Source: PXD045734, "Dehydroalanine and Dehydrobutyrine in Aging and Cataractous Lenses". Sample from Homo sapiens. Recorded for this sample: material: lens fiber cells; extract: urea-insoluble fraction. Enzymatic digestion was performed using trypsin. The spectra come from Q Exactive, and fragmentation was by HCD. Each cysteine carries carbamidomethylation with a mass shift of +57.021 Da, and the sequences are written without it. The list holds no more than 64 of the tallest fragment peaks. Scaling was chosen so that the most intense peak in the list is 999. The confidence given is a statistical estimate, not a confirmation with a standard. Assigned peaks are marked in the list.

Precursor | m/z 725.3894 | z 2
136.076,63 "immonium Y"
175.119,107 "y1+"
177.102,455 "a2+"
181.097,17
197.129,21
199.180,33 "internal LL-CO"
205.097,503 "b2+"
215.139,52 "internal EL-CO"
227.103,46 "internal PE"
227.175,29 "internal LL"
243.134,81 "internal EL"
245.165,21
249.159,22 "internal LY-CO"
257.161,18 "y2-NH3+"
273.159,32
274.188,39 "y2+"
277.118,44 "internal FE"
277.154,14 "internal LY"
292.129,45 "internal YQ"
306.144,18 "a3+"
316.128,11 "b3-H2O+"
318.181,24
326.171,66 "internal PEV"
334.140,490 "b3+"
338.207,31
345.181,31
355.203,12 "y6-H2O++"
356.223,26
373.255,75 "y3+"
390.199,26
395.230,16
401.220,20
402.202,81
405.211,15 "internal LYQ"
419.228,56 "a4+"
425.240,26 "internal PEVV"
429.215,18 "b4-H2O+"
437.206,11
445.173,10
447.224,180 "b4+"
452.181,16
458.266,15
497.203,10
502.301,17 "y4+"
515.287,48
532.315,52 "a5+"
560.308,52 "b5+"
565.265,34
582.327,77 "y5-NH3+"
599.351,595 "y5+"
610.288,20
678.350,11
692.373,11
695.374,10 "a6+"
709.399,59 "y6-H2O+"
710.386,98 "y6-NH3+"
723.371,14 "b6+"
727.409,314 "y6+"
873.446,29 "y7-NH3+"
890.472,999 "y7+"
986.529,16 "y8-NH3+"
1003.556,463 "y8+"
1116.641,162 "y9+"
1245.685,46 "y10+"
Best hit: GFELLYQPEVVR
Chance of being right: 0.99
Formula: C68H104N16O19
Calculated monoisotopic mass: 1448.7664 Da
Error: -1.5 ppm
Share of listed intensity explained: 91%
Protein match: Splicing regulator ARVCF (ARVCF, O00192)
Residues: 654-665
Measured neutral mass: 1448.764 Da
Stretches of unproven order: G1-F2